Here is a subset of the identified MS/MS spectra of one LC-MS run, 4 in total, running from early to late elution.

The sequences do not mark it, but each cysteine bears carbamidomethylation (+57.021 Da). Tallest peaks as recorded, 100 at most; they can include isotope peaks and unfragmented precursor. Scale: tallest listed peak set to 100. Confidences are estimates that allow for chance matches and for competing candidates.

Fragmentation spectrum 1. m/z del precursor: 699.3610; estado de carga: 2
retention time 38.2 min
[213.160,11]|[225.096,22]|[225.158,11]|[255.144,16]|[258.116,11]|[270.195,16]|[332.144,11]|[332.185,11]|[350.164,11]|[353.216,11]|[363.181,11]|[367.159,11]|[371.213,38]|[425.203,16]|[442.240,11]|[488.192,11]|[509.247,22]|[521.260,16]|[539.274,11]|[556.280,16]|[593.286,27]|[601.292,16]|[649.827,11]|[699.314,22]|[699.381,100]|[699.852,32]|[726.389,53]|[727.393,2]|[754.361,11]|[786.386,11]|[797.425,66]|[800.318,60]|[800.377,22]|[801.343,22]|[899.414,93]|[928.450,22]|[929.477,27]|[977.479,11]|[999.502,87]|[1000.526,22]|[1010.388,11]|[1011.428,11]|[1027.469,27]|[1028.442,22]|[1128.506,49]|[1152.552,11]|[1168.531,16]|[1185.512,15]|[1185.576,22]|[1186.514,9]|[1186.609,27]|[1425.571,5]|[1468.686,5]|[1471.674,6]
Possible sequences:
1) VLGEAMAGISHNAK, probability 0.99
Calculated monoisotopic mass: 1396.7133 Da
Identified fragments:
y5: 556.280
y7: 726.389
y8: 797.425
y9: 928.450
y10: 999.502
y12: 1185.576
y12^2+: 593.286
y13^2+: 649.827
b2: 213.160
b6: 601.292
b10: 929.477
y12-NH3: 1168.531
y7 isotope: 727.393

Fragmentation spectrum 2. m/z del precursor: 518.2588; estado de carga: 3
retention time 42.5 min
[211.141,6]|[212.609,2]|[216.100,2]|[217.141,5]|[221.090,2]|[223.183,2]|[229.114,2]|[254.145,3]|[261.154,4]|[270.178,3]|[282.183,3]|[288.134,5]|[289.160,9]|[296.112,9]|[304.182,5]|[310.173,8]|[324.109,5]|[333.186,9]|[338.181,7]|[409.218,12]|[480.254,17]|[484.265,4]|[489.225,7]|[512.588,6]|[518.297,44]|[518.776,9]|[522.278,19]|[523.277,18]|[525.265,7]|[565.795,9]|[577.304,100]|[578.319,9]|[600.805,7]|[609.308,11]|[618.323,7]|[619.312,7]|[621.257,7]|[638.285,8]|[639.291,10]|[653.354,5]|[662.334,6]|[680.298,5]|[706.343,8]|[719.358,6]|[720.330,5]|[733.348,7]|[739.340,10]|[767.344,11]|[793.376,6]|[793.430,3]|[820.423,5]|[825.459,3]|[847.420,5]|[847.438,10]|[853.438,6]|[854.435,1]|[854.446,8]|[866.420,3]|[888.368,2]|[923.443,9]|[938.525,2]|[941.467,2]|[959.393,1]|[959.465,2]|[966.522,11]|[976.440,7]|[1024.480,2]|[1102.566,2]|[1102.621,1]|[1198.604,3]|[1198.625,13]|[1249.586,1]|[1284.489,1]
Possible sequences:
1) CYKPLANEPFSAR, probability 0.90
Calculated monoisotopic mass: 1551.7504 Da
Identified fragments:
y3: 333.186
y4: 480.254
y5: 577.304
y5^2+: 289.160
y6: 706.343
b5: 662.334
b7: 847.420
b8: 976.440
a2: 296.112
p-NH3^3+: 512.588
PLANE internal: 525.265

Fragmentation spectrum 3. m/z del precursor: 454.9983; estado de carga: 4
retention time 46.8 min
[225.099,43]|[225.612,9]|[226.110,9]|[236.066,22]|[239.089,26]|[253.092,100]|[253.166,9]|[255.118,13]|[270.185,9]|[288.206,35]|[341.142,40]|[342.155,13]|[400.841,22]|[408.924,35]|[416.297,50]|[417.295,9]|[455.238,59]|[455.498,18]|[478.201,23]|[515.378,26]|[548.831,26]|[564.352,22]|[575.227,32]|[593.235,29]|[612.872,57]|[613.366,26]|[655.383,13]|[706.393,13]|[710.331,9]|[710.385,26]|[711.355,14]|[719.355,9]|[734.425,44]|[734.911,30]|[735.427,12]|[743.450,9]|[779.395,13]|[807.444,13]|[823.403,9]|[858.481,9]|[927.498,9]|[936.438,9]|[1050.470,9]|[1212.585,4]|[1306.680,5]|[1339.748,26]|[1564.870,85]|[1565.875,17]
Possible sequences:
1) DHPGADPLRDVEVLRK, probability 0.90
Calculated monoisotopic mass: 1815.9591 Da
Identified fragments:
y3: 416.297
y9^2+: 564.352
y10^2+: 612.872
y10^3+: 408.924
y11: 1339.748
y13^2+: 734.425
y14: 1564.870
b2: 253.092
b5: 478.201
b6: 593.235
b6-H2O: 575.227
a2: 225.099
PGAD internal: 341.142
PLRDVE internal: 710.385
y14 isotope: 1565.875

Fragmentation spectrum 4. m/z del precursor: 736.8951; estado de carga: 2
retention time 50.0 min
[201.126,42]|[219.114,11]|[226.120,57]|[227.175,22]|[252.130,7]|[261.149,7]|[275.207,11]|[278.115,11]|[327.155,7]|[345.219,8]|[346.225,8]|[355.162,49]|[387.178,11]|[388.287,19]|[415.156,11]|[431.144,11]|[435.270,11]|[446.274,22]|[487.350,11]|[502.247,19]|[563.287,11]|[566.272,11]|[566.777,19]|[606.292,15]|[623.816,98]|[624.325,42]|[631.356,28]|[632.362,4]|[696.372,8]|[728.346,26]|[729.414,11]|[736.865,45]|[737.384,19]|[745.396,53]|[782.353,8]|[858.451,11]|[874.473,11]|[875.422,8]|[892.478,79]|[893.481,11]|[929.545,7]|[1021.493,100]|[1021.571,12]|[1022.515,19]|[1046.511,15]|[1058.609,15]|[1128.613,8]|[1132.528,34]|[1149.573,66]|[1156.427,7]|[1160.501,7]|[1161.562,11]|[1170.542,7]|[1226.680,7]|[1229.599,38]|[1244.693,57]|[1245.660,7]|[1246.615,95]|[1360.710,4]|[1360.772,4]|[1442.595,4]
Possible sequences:
1) ILPQEFNGQTGLR, probability 0.99
Calculated monoisotopic mass: 1471.7783 Da
Identified fragments:
y3: 345.219
y4: 446.274
y6: 631.356
y7: 745.396
y8: 892.478
y9: 1021.493
y10: 1149.573
y11: 1246.615
y11^2+: 623.816
b2: 227.175
y8-NH3: 875.422
y9-H2O^2+: 502.247
y10-NH3: 1132.528
y10-H2O^2+: 566.272
y10-NH3^2+: 566.777
y11-NH3: 1229.599
b4-NH3: 435.270
PQ internal: 226.120
PQE internal: 355.162
y6 isotope: 632.362
y8 isotope: 893.481

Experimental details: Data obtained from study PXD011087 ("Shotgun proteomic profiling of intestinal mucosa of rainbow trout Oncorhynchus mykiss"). Species: Oncorhynchus mykiss. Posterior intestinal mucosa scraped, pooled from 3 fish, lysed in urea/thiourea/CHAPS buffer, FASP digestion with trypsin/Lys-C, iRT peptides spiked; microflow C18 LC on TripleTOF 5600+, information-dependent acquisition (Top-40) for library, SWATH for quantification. Conditions of this sample: material: posterior intestinal mucosa; treatment: mock exposure (sterile tryptic soya broth); time: 3 days post exposure; extract: FASP tryptic digest. Digestion enzyme: trypsin. What were the spectra measured on? TripleTOF 5600.